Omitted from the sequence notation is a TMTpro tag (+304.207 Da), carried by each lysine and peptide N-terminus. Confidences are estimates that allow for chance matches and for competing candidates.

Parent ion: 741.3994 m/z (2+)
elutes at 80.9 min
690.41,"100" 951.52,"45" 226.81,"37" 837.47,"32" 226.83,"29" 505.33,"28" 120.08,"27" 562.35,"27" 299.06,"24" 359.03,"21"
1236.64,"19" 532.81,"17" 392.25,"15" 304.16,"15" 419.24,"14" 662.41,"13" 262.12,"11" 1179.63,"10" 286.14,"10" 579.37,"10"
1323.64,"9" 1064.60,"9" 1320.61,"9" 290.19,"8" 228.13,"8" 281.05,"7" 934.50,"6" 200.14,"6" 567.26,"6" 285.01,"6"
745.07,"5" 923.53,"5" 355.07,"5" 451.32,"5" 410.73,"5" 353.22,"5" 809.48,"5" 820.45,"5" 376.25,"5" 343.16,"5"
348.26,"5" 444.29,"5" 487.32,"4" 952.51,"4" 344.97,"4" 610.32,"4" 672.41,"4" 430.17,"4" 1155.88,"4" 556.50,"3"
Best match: SLGQFNLDGIN - 0.99
Modified residues: only the fixed ones
Molecular formula: C59[13C]7H105N15[15N]2O21
Monoisotopic mass: 1480.7846 Da
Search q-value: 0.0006
Peak labels: b1 +S at 392.25, b2 +L at 505.33, b3 +G at 562.35, b4 +Q at 690.41, b5 +F at 837.47, b6 +N at 951.52, b7 +L at 1064.60, b8 +D at 1179.63, b9 +G at 1236.64, y2-H2O at 228.13, y3-NH3 at 286.14, b2-H2O at 487.32, b4-H2O at 672.41, b5-NH3 at 820.45, b6-NH3 at 934.50, a4 at 662.41, a5 at 809.48, a6 at 923.53, int FN at 262.12, int NLD at 343.16, immonium F at 120.08

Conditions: The peptides come from proteins digested with trypsin. Mass spectrometer: Orbitrap Fusion Lumos.